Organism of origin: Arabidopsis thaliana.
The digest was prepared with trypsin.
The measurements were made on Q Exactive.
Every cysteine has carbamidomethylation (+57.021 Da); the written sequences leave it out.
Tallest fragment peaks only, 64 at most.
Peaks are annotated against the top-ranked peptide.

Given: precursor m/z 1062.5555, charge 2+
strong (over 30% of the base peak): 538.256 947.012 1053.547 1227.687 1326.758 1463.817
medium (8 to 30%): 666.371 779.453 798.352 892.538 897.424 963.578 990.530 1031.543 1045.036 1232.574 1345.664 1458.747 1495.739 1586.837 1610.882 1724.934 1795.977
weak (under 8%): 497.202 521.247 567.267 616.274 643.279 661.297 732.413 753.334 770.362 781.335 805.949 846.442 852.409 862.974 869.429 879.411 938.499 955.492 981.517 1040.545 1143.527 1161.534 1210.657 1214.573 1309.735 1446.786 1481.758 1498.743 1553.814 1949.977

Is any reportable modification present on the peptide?
No reportable modification.

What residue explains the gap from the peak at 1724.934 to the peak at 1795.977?
gap=71.043; residue=alanine (A); residue mass=71.037

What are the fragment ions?
y5 at 666.37 | y6 +L at 779.45 | y7 +L at 892.54 | y8 +A at 963.58 | y10 +YT at 1227.69 | y11 +V at 1326.76 | y12 +H at 1463.82 | y12(2+) at 732.41 | y13 +F at 1610.88 | y13(2+) at 805.95 | y14 +N at 1724.93 | y14(2+) at 862.97 | y15 +A at 1795.98 | y16(2+) +P at 947.01 | y17(2+) +S at 990.53 | b7 at 661.30 | b8 +H at 798.35 | b9 +V at 897.42 | b11 +YT at 1161.53 | b12 +A at 1232.57 | b13 +L at 1345.66 | b14 +L at 1458.75 | b15 +K at 1586.84 | b18 +PHE at 1949.98 | y4-17 at 521.25 | y10-17 at 1210.66 | y11-17 at 1309.74 | y12-17 at 1446.79 | y16-17(2+) at 938.50 | y17-18(2+) at 981.52 | b6-17 at 497.20 | b8-17 at 781.34 | b9-18 at 879.41 | b11-18 at 1143.53 | b12-18 at 1214.57 | a8 at 770.36 | a9 at 869.43 | precursor-18(2+) at 1053.55 | internal-PANFH at 567.27

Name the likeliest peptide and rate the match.
SGSPANFHVYTALLKPHER (very strong, 99%)

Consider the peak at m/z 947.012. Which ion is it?
m/z 947.012 is identified as y16(2+), representing the last 16 residues (PANFHVYTALLKPHER), charge 2+.